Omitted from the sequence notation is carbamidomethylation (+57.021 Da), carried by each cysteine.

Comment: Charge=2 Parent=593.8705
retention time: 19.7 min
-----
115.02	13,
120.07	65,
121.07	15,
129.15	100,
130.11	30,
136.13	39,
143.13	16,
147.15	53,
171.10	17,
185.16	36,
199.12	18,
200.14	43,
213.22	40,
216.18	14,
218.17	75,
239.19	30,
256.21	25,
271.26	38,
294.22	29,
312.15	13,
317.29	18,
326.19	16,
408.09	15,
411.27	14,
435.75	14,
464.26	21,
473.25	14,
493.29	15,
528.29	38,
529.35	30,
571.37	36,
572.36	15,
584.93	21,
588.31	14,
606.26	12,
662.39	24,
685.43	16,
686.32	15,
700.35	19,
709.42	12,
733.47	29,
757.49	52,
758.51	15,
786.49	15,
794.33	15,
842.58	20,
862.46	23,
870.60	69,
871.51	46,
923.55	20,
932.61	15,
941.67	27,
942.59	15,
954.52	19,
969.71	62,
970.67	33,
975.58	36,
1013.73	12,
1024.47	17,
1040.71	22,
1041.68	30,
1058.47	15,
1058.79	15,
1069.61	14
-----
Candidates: {"VRPFVTGIVAK": "very strong"}
Elemental formula: C56H95N15O13
Precursor mass error: +2.6 ppm
Share of listed intensity explained: 47%
Cleavages seen: 7 of 10
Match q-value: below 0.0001
Peak identities:
immonium F: 120.07
y1-H2O: 129.15
y1: 147.15
y2-H2O: 200.14
y2: 218.17
b2-NH3: 239.19
b2: 256.21
y3: 317.29
p-H2O++: 584.93
y6: 588.31
b6: 700.35
b7: 757.49
b7 isotope: 758.51
a8: 842.58
b8: 870.60
b8 isotope: 871.51
a9: 941.67
b9: 969.71
b9 isotope: 970.67
b10: 1040.71

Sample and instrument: Sampled organism(s): Nitrosopumilus maritimus SCM1. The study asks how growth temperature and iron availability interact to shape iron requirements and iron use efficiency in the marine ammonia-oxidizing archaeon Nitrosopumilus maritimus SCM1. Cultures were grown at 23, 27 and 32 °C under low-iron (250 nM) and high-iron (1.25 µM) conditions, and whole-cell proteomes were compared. Recorded for this sample: strain: SCM1; material: whole cells; medium: trace metal clean medium with 1 mM ammonia. Enzyme: trypsin. The spectra were recorded on Orbitrap Fusion. Fragment tolerance: 0.5 m/z.